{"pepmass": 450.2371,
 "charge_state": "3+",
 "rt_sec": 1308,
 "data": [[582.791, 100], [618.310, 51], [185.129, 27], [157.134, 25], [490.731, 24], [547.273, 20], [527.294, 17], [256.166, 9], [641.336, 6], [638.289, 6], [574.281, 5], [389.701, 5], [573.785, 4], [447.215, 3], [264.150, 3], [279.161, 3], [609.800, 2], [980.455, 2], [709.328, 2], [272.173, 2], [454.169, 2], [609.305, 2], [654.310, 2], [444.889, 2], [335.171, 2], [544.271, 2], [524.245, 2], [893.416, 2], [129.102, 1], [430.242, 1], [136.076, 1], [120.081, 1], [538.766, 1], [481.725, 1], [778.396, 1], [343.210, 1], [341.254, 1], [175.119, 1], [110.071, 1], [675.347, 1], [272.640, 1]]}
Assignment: LAALSDHNPSAPR (very high)
Mods: none; Elemental formula: C57H93N19O19; Monoisotopic mass: 1347.6895 Da; Cleavages seen: 12 of 12; Precursor neutral mass: 1347.689 Da; Stretches of unproven order: none
Fragment ions: 175.119 is y1 | 272.173 is y2 | 343.210 is y3 | 430.242 is y4 | 527.294 is y5 | 264.150 is y5++ | 641.336 is y6 | 778.396 is y7 | 389.701 is y7++ | 893.416 is y8 | 447.215 is y8++ | 980.455 is y9 | 490.731 is y9++ | 547.273 is y10++ | 582.791 is y11++ | 618.310 is y12++ | 185.129 is b2 | 256.166 is b3 | 481.725 is y9-H2O++ | 573.785 is y11-H2O++ | 574.281 is y11-NH3++ | 609.305 is y12-H2O++ | 609.800 is y12-NH3++ | 157.134 is a2 | 454.169 is internal SDHN | 110.071 is imm(H)

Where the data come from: Sample details: run type: standard. Precursors were fragmented using HCD. The sample consists of synthetic peptides.